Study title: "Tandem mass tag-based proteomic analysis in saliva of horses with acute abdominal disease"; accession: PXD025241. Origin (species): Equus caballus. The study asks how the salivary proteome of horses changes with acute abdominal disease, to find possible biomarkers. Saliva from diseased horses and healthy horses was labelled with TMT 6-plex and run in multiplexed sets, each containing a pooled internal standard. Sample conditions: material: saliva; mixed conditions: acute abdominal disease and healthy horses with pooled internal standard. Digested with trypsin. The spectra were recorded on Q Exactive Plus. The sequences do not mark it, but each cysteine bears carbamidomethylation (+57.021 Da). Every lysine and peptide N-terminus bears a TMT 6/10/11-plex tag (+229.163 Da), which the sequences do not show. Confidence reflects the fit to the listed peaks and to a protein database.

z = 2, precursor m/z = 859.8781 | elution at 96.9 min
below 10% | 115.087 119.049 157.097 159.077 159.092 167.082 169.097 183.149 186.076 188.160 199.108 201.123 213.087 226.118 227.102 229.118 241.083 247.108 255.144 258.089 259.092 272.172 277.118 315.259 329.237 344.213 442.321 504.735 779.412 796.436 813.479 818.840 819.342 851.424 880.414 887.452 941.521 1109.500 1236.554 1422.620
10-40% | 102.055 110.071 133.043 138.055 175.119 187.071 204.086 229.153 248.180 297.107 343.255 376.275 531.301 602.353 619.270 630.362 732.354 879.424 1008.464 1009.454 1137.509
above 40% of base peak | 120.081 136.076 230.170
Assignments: 102.055 = immonium E; 120.081 = immonium F; 133.043 = immonium C(cam); 136.076 = immonium Y; 230.170 = cleaved tag; 297.107 = y2; 344.213 = b1; 619.270 = b3; 732.354 = b4; 851.424 = a5; 879.424 = b5; 1008.464 = b6; 1137.509 = b7; 1422.620 = b10
Candidate peptides:
  NCDLFEEVGEYD - 99%
PTMs: only the fixed ones | Elemental formula: C71[13C]4H108N15[15N]O28S | Monoisotopic mass: 1717.7344 Da | Precursor mass error: +4.2 ppm | Source protein: Albumin (ALB, P35747) | Neutral mass: 1717.742 Da | Cleavage: one end was not made by the enzyme | Residues whose order the peaks leave open: C2-D3, V8-E10, Y11-D12